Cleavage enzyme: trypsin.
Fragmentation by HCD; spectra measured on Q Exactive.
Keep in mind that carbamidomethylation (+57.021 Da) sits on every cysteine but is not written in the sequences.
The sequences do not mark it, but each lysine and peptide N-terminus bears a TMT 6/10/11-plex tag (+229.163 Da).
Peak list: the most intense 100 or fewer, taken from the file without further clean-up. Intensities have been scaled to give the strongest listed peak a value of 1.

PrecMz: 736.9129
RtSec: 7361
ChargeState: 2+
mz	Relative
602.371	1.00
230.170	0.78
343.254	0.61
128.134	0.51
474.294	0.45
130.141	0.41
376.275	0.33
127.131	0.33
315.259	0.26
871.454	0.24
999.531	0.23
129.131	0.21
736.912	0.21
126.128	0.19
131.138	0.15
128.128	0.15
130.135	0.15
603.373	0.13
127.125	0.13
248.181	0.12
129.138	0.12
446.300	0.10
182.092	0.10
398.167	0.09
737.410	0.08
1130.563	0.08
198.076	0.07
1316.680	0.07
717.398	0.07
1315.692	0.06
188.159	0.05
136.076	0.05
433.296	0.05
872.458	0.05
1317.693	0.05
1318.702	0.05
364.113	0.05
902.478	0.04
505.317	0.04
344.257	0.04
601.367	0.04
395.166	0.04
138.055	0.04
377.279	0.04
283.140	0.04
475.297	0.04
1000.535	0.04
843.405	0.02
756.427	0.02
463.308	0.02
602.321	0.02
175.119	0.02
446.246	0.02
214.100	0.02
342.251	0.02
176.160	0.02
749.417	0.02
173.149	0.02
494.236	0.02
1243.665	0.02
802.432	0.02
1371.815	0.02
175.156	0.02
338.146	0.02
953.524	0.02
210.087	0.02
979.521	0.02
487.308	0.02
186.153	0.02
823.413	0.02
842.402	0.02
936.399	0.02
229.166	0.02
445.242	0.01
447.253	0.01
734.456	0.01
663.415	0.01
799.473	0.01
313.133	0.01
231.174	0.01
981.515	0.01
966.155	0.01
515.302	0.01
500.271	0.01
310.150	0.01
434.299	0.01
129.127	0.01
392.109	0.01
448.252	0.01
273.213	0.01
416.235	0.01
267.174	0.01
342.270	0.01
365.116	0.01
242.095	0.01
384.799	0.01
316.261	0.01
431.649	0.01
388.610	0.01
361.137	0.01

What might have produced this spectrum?
  LMPGQDPEK 0.99

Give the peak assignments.
reporter ion 126.128; reporter ion 127.125; reporter ion 127.131; reporter ion 128.128; reporter ion 128.134; reporter ion 129.127; reporter ion 129.131; reporter ion 129.138; reporter ion 130.135; reporter ion 130.141; reporter ion 131.138; whole tag 230.170; whole tag isotope 231.174; internal PGQ 283.140; a1+ 315.259; a1+ isotope 316.261; b1+ 343.254; b1+ isotope 344.257; y1+ 376.275; y1+ isotope 377.279; internal PGQD 398.167; a2+ 446.300; b2+ 474.294; b2+ isotope 475.297; y2-H2O+ 487.308; y7++ 500.271; y2+ 505.317; y3+ 602.371; y3+ isotope 603.373; y4+ 717.398; prec++ 736.912; prec++ isotope 737.410; b5+ 756.427; b6+ 871.454; b6+ isotope 872.458; y6+ 902.478; y7-H2O+ 981.515; y7+ 999.531; y7+ isotope 1000.535; y8+ 1130.563

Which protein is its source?
Peptidyl-prolyl cis-trans isomerase FKBP10 (FKBP10, Q96AY3), residues 537 to 545.

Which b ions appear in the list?
b1, b2, b5 and b6.

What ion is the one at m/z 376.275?
m/z 376.275 represents y1+, namely the last residue (K), charge 1+.

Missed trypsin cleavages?
The peptide contains none.